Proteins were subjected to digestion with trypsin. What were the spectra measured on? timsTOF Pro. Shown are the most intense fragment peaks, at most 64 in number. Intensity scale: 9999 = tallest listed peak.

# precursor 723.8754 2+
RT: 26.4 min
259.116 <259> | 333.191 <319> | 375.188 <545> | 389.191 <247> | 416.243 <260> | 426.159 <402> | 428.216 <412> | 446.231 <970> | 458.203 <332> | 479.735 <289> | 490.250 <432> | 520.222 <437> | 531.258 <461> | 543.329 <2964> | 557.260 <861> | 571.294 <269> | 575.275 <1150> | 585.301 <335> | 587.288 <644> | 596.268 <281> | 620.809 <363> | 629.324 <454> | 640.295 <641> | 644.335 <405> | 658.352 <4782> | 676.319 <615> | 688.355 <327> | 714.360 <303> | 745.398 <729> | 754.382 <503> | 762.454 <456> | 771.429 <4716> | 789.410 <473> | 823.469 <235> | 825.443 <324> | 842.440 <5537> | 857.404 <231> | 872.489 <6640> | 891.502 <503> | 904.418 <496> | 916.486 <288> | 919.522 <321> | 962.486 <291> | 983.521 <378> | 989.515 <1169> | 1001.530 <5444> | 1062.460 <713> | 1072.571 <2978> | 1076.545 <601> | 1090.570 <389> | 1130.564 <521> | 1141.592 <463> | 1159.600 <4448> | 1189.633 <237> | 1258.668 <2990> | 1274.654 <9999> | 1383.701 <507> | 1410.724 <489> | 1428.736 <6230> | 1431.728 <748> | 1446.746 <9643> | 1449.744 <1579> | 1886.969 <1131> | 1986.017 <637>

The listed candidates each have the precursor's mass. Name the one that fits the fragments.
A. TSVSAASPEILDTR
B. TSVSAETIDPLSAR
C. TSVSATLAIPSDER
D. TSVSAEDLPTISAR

Option B.

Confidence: secure, 99%
Fragment assignments: y3 333.191, b4 375.188, b5-H2O 428.216, b5 446.231, y5 543.329, b6-H2O 557.260, y11-H2O²⁺ 571.294, b6 575.275, y6 658.352, b7 676.319, y7 771.429, b8 789.410, y8 872.489, b9 904.418, y9-H2O 983.521, y9 1001.530, y10 1072.571, y11-H2O 1141.592, y11 1159.600, y12 1258.668, p 1446.746